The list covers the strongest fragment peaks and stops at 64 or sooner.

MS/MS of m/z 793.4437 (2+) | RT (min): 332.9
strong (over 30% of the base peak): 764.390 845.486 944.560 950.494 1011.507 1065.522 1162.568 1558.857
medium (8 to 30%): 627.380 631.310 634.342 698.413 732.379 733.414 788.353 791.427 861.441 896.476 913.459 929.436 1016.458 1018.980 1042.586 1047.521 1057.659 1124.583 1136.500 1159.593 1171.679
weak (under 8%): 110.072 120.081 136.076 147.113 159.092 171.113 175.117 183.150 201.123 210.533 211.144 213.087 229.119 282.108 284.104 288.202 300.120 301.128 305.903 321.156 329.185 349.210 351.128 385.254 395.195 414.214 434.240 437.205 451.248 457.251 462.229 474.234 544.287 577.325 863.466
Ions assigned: 175.117 y1+ +R | 627.380 y5+ | 698.413 y6+ +A | 845.486 y7+ +F | 944.560 y8+ +V | 1057.659 y9+ +L | 1171.679 y10+ +N | 229.119 b2+ +EV | 201.123 a2+ | 414.214 internal-WNL | 120.081 imm F | 159.092 imm W
Top hit: EVWNLVFAPLLER
Probability correct: 0.95
Elemental formula: C76H116N18O19; Theoretical neutral mass: 1584.8664 Da; Explained intensity: 28%; Cleavages seen: 8 of 12; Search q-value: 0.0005; Residues whose order the peaks leave open: E1-V2, P9-E12

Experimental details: Species listed for the study: Homo sapiens and Toxoplasma gondii RH. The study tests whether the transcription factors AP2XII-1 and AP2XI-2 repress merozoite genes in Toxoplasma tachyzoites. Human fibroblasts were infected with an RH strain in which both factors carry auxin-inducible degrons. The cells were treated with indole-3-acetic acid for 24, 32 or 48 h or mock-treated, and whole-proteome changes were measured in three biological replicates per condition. Sample conditions: strain: RH AP2XII-1 mAID / AP2XI-2 mAID; material: infected human foreskin fibroblast cells; genotype: AP2XII-1 and AP2XI-2 conditional double knockdown (auxin-inducible degron); treatment: indole-3-acetic acid (AP2 depletion); time: 48 h; medium: DMEM with 10% fetal bovine serum. Enzyme used for proteolysis: trypsin. Acquisition instrument: Q Exactive HF.